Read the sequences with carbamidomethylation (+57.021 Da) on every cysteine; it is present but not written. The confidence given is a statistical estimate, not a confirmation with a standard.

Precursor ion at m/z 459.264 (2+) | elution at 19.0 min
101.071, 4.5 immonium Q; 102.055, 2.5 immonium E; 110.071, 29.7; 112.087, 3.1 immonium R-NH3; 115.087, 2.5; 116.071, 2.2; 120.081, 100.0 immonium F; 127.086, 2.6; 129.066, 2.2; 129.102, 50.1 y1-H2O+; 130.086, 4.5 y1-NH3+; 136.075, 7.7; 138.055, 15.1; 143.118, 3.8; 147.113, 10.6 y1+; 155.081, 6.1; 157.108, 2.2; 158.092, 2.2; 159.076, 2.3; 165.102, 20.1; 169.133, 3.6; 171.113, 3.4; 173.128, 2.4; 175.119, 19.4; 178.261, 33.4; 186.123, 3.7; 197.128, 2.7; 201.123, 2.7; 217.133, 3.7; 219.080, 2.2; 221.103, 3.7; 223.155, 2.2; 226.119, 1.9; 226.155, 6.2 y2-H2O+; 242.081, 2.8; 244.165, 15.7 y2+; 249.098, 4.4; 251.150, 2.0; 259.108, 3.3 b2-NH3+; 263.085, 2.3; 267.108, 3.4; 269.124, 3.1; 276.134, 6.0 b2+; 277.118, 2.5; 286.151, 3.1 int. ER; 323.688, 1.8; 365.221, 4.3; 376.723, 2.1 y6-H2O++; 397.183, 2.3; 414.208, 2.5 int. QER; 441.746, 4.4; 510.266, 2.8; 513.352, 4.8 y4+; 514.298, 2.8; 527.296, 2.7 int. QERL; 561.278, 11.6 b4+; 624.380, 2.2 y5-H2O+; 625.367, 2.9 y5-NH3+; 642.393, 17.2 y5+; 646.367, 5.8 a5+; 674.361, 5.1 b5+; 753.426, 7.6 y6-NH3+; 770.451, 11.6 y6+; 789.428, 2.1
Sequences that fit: {"FQERLPK": "99%"}
PTMs: none
Chemical formula: C42H68N12O11
Intensity explained: 56%
Bond coverage: 6 of 6
Protein match: Ribosome biogenesis regulatory protein homolog (RRS1, Q15050)
Measured neutral mass: 916.513 Da

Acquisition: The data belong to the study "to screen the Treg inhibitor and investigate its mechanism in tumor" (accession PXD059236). The sample is from Homo sapiens. The study repurposes the cardiac glycoside Lanatoside C (Lac) as an inhibitor of the FOXP3/RUNX1 complex in regulatory T cells. Lac causes proteasomal degradation of RUNX1. To find the E3 ligase responsible, HEK293T cells expressing tagged RUNX1 were treated with MG132 and Lac, and RUNX1 immunoprecipitates (with IgG control) were analysed by IP-MS in three biological replicates. The protein sample was treated with trypsin for digestion. Setup: Orbitrap Fusion Lumos, HCD.